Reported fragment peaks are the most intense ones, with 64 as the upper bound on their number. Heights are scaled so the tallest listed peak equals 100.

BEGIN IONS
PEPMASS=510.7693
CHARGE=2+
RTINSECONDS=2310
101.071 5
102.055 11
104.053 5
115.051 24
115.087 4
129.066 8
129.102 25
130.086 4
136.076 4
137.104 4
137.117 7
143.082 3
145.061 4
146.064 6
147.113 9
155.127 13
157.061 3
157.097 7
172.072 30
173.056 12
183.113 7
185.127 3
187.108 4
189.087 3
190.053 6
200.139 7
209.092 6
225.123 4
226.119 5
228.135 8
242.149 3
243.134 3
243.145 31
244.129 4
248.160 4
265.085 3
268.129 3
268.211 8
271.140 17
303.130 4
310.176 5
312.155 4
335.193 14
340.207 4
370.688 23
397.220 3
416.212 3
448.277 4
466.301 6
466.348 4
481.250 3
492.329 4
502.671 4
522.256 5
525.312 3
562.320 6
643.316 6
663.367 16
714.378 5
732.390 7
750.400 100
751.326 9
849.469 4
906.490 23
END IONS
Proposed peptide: (carb)-AGVSTNISTK, 99%
Chemical formula: C41H73N13O17
Calculated monoisotopic mass: 1019.5247 Da
Intensity explained: 62%
Residues the ladder does not order: none
Peak annotations: 115.051 [b1]; 129.102 [y1-H2O]; 130.086 [y1-NH3]; 147.113 [y1]; 157.097 [int(GV)]; 172.072 [b2]; 187.108 [int(VS)]; 189.087 [int(ST)]; 200.139 [int(NI-CO)]; 226.119 [int(GVS-H2O)]; 228.135 [int(NI)]; 243.145 [a3]; 244.129 [int(GVS)]; 248.160 [y2]; 271.140 [b3]; 303.130 [int(STN)]; 335.193 [y3]; 416.212 [int(STNI)]; 448.277 [y4]; 562.320 [y5]; 663.367 [y6]; 732.390 [y7-H2O]; 750.400 [y7]; 849.469 [y8]; 906.490 [y9]

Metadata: Organism: Homo sapiens. Recorded for this sample: material: cells; strain: 143B.TK- and its rho0 derivative (mixed); method: SILAC labelling, Q Exactive; silac mix: rho0 cells versus parental 143B.TK- cells. The enzyme used for digestion was trypsin. How were the ions fragmented? By HCD.